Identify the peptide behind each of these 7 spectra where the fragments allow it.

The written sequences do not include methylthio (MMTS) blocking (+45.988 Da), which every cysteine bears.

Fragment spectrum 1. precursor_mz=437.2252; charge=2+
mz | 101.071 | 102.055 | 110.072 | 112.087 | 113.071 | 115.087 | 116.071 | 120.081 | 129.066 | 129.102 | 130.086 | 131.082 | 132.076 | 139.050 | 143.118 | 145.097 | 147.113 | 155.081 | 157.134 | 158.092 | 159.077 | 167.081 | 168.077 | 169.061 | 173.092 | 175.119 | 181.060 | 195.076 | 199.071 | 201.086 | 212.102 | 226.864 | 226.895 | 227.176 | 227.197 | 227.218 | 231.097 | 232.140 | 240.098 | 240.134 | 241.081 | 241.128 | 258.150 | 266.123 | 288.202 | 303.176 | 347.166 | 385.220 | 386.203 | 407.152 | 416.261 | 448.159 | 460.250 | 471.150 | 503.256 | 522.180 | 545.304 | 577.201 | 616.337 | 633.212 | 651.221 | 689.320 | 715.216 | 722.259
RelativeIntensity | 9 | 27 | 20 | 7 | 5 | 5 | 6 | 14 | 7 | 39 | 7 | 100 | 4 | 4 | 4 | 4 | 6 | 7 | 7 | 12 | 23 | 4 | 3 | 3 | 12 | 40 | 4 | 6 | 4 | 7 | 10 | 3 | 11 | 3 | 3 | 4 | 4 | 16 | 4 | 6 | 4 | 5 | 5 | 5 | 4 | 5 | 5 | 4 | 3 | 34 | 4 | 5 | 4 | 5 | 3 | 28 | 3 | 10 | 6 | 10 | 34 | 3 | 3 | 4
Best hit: QEAEQLR
Chance of being right: 85%
Identified fragments: a_1 = 101.07; imm. E = 102.06; imm. R-NH3 = 112.09; y_1-NH3 = 158.09; y_1 = 175.12; b_2-H2O = 240.10; b_2-NH3 = 241.08; y_2 = 288.20; y_3 = 416.26; y_4 = 545.30; y_5 = 616.34

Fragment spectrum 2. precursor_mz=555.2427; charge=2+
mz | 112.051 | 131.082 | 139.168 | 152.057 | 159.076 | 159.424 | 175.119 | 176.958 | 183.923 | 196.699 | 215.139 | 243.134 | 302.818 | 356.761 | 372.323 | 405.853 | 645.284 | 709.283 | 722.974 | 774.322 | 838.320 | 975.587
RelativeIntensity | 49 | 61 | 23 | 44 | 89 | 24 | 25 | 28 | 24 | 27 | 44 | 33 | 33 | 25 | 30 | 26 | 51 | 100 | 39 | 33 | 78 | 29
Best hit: unidentified

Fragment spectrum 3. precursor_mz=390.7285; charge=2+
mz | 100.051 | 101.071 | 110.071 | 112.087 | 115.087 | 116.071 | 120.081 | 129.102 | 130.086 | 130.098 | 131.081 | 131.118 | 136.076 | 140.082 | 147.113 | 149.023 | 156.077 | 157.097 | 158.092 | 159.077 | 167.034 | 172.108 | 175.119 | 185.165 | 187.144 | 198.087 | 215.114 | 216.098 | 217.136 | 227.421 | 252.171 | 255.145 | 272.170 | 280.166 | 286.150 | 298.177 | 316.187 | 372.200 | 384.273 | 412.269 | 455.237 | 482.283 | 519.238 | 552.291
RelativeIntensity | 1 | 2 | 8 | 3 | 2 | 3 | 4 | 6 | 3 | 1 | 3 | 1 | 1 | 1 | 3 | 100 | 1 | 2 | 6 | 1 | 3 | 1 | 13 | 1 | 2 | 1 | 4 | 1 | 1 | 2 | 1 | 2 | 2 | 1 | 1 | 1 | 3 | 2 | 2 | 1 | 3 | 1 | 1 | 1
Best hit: no reliable match

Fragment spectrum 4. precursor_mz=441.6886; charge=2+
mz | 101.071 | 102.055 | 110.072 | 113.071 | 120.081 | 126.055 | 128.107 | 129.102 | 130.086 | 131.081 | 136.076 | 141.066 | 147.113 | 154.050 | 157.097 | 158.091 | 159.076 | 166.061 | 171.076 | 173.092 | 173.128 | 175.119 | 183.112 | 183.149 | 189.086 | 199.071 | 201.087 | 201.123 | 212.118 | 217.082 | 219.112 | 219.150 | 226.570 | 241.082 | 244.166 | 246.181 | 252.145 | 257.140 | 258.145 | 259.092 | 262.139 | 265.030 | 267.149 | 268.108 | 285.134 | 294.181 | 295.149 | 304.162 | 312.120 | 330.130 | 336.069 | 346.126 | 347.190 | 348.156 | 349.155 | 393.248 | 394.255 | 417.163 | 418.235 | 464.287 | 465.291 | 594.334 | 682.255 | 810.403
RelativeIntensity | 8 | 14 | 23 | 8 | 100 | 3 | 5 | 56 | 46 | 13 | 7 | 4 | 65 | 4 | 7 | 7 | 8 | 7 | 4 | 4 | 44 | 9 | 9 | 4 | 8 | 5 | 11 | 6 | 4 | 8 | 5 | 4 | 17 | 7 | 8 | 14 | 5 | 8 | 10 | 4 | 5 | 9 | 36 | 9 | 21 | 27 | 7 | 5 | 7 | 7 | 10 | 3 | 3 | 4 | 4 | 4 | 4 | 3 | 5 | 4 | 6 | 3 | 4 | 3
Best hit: TVCDAAEK
Chance of being right: 45%
Identified fragments: imm. E = 102.06; y_1-H2O = 129.10; y_1-NH3 = 130.09; y_1 = 147.11; a_2 = 173.13; b_2-H2O = 183.11; b_2 = 201.12; y_2-H2O = 258.15; int CDA = 336.07; y_3 = 347.19; y_4 = 418.24; y_6 = 682.26

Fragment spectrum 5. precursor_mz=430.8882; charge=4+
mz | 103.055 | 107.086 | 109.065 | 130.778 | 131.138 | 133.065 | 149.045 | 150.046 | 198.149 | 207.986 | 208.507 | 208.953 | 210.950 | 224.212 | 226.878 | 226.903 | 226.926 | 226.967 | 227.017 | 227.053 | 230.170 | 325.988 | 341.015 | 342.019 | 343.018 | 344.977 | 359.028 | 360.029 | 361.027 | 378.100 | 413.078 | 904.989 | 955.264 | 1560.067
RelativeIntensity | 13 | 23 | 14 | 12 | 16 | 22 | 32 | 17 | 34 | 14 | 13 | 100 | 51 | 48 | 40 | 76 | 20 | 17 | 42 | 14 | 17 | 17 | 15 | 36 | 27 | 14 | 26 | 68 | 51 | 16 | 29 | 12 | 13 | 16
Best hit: no peptide assigned

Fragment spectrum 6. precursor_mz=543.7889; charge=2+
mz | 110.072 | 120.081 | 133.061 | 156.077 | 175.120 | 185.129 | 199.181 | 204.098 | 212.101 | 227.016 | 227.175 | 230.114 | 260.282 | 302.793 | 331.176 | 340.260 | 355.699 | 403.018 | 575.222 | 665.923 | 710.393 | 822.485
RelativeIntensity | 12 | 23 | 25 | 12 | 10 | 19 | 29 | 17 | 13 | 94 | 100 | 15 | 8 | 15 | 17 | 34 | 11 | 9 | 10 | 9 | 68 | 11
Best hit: no peptide assigned

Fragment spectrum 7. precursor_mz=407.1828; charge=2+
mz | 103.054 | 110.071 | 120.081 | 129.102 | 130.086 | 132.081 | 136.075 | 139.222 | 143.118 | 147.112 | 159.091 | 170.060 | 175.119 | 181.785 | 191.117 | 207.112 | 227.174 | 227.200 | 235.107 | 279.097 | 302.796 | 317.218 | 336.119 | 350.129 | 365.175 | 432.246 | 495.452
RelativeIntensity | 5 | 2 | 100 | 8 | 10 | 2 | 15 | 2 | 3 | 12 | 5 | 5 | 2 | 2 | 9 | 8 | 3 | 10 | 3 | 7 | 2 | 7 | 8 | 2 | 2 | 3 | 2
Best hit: unknown

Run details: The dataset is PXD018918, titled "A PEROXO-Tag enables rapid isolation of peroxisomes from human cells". In terms of species, the sample is from Homo sapiens. Cleavage enzyme: trypsin. Mass spectrometer used: Q Exactive HF-X.